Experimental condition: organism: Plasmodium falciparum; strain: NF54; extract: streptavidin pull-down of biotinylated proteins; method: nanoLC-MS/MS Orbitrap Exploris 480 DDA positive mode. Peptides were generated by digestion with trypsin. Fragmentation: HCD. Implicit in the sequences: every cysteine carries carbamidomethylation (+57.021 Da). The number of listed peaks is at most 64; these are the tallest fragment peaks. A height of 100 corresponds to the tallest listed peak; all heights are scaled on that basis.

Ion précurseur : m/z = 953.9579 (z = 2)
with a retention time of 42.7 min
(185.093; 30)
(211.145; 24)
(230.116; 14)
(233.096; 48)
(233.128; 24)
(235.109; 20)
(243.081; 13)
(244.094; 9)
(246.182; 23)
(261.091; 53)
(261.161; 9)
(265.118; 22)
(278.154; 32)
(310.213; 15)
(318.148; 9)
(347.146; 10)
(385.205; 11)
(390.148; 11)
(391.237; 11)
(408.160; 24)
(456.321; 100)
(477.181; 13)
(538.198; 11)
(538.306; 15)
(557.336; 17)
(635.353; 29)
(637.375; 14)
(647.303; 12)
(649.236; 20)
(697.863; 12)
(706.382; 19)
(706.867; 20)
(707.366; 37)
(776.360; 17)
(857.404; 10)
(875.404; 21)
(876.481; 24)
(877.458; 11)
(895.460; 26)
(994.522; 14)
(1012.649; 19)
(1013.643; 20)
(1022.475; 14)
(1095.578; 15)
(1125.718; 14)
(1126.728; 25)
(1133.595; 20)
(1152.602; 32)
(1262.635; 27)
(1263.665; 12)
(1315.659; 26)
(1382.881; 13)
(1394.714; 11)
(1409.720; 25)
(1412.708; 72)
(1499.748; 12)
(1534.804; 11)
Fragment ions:
- a2, 233.10
- b2-H2O, 243.08
- b2, 261.09
- y2, 278.15
- internal PYG, 318.15
- b3-H2O, 390.15
- y3, 391.24
- b3, 408.16
- b4-H2O, 477.18
- y4, 538.31
- y5, 637.38
- internal PYGTVE, 647.30
- y12-H2O++, 697.86
- y12++, 706.87
- y7-H2O, 877.46
- y7, 895.46
- y8, 994.52
- y9, 1095.58
- y10, 1152.60
- y11, 1315.66
- y12-H2O, 1394.71
- y12, 1412.71
- y13, 1499.75
Sequences that fit:
1. EMFSPYGTVEEVFIMK [0.99]
Elemental formula: C88H131N17O26S2; Cleavages seen: 12 of 15; Neutral mass: 1905.901 Da; Residues the ladder does not order: E1-M2, M15-K16